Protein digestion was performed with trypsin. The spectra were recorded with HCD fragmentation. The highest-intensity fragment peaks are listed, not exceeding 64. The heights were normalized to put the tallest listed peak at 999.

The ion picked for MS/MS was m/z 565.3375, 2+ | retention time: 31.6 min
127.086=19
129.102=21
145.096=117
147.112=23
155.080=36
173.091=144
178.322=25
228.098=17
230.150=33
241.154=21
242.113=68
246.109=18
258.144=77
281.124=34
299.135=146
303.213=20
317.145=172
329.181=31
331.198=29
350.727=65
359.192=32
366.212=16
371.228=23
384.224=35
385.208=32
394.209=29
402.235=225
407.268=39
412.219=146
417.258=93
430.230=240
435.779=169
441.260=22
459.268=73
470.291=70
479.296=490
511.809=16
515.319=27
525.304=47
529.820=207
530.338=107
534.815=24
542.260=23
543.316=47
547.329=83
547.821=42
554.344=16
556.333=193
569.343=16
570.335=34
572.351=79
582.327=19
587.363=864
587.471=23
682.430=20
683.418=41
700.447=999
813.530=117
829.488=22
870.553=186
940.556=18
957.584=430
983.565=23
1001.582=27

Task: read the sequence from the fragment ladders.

Neutral mass 1128.660 Da (precursor m/z 565.3375, 2+).

With water plus a proton (19.018) as the starting point, the y ladder from the C-terminus reads:
y1 147.112: +128.094 = K
y2 303.213: +156.101 = R
y3 417.258: +114.045 = N
y4 530.338: +113.080 = L/I
y5 587.363: +57.025 = G
y6 700.447: +113.084 = L/I
y7 813.530: +113.083 = L/I
y8 870.553: +57.023 = G
y9 957.584: +87.031 = S
Beyond the last y ion, up to the whole peptide (MH+): 172.08 = possibly A + T

The b-ion series, read from the N-terminus, with a start of 1.007 (one proton):
b2 173.091: +172.084 = possibly A + T
b4 317.145: +144.054 = possibly G + S
b5 430.230: +113.085 = L/I
b6 543.316: +113.086 = L/I
b 983.565: +440.249 = a gap of unknown composition
Last b ion to MH+ minus water: 128.09 = K

These singly charged ions give only part of the sequence: (172.084 Da)SGLLGLNRK. L = Leu or Ile.

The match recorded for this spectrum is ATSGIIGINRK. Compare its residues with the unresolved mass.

AT accounts for the 172.084 gap (calc. 172.085).
The peptide's calculated mass is 1128.662 Da.

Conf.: 0.99
Fragment annotation: y6 (700.447) | y5 (587.363) | y9^2 (479.296) | y9 (957.584) | b5 (430.230) | a5 (402.235) | y10^2 (529.820) | parent-H2O^2 (556.333) | y8 (870.553) | b4 (317.145) | y8^2 (435.779) | b5-H2O (412.219) | b4-H2O (299.135) | b2 (173.091) | a2 (145.096) | y7 (813.530) | y4 (530.338) | y3 (417.258) | int(SGI) (258.144) | y9-H2O^2 (470.291) | b3-H2O (242.113) | y6^2 (350.727) | b6-H2O (525.304) | b6 (543.316) | y6-NH3 (683.418) | y7^2 (407.268) | b2-H2O (155.080) | y5-NH3 (570.335) | int(TSGI) (359.192) | a6 (515.319) | b10 (983.565) | y1 (147.112) | int(SGII) (371.228) | int(GINR) (441.260) | y1-H2O (129.102) | y2 (303.213) | b7-H2O (582.327) | y9-NH3 (940.556) | int(TSG) (246.109) | int(TSG-H2O) (228.098)